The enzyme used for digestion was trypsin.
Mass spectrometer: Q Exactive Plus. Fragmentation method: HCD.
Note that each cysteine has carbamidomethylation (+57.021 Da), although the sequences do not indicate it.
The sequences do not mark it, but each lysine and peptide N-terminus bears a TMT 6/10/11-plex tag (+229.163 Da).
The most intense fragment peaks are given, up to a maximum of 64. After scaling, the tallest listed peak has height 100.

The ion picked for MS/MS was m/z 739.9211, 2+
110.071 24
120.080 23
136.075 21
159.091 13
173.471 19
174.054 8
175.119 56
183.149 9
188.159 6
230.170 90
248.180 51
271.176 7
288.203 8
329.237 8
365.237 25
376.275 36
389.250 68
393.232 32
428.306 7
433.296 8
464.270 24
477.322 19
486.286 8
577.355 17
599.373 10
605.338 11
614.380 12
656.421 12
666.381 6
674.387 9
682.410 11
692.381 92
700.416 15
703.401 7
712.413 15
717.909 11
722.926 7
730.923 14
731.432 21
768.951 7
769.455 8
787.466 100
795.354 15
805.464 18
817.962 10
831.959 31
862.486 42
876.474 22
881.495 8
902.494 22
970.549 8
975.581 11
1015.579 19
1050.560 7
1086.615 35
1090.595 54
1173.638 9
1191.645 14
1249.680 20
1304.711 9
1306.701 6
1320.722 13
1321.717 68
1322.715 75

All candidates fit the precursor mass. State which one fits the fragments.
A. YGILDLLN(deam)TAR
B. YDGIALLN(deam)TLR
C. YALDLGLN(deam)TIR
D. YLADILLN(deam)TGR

Answer C: YALDLGLN(deam)TIR. Matched b and y fragment ions: 4 for A, 10 for B, 16 for C and 10 for D.

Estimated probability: 0.99
Peak identities:
- 136.075: Imm-Y
- 175.119: y1
- 230.170: whole tag
- 271.176: y2-NH3
- 288.203: y2
- 365.237: a1
- 389.250: y3
- 393.232: b1
- 464.270: b2
- 577.355: b3
- 674.387: y6
- 692.381: b4
- 730.923: parent-H2O++
- 769.455: y7-H2O
- 787.466: y7
- 805.464: b5
- 862.486: b6
- 902.494: y8
- 1015.579: y9
- 1086.615: y10
- 1090.595: b8
- 1173.638: b9-H2O
- 1191.645: b9